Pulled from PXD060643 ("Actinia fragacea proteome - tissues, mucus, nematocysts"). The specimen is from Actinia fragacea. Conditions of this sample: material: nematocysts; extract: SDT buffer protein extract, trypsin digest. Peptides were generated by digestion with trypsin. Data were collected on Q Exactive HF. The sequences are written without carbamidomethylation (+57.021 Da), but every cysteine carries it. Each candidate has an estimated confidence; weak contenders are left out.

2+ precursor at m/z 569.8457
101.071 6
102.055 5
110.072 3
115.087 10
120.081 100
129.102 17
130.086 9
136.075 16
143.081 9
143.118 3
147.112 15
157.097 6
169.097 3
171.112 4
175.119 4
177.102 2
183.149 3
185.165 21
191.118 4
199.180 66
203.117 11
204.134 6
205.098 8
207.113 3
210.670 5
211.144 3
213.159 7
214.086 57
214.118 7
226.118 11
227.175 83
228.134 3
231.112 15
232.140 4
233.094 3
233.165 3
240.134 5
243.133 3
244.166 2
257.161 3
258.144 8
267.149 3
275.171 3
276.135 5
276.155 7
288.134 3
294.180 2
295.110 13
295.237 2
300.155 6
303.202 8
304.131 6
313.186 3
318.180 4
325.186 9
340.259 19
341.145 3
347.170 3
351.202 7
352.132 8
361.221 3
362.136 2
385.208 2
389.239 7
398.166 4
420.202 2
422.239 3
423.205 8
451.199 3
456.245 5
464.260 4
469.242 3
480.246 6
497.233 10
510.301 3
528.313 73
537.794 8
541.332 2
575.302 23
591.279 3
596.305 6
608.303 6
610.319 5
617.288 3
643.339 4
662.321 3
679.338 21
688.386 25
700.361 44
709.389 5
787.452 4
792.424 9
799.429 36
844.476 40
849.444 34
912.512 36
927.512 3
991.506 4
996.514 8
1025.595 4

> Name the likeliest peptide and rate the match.
ILLVGDPQVGK
Reliability: almost certain, 99%

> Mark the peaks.
101.071 → Imm-Q
129.102 → y(1)-H2O
130.086 → y(1)-NH3
147.112 → y(1)
199.180 → a(2)
204.134 → y(2)
227.175 → b(2)
303.202 → y(3)
325.186 → int PQV
340.259 → b(3)
341.145 → int DPQ
385.208 → int LVGD
398.166 → int GDPQ
528.313 → y(5)
643.339 → y(6)
700.361 → y(7)
799.429 → y(8)
912.512 → y(9)
1025.595 → y(10)
Likely co-fragmented peptide: AAFGLAQEGFK/2 at m/z 569.80, with b(2) 143.081, y(2) 294.180, b(4) 347.170, y(3) 351.202, y(4) 480.246, y(5) 608.303, y(6) 679.338, y(7) 792.424, y(8) 849.444, y(9) 996.514